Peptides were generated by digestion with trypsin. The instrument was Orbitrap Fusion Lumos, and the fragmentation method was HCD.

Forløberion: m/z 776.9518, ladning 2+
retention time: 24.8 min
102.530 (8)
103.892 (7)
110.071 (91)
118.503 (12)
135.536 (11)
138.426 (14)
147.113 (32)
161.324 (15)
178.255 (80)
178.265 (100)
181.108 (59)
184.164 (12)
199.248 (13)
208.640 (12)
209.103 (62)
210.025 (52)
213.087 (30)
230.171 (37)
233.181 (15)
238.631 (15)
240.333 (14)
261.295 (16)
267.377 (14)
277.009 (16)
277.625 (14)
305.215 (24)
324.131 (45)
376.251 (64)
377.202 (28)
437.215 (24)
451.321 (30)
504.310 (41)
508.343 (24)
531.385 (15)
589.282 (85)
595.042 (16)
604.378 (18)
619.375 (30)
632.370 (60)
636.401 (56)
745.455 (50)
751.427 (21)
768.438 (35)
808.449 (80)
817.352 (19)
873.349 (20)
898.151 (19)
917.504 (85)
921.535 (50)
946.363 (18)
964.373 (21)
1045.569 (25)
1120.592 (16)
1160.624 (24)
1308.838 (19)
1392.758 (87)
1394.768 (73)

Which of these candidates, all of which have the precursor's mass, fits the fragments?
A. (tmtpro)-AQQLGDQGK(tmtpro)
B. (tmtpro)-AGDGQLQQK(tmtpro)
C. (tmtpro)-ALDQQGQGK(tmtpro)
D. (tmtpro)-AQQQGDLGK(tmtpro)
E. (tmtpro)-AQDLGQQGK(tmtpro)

A

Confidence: 0.99
Interpreted peaks: 451.321 is y1+ +K(tmtpro), 508.343 is y2+ +G, 636.401 is y3+ +Q, 751.427 is y4+ +D, 808.449 is y5+ +G, 921.535 is y6+ +L, 376.251 is b1+ +(tmtpro)-A, 504.310 is b2+ +Q, 632.370 is b3+ +Q, 745.455 is b4+ +L, 917.504 is b6+ +GD, 1045.569 is b7+ +Q, 619.375 is y3-NH3+, 1160.624 is y8-NH3+, 604.378 is a3+, 768.438 is prec-NH3++, 305.215 is whole tag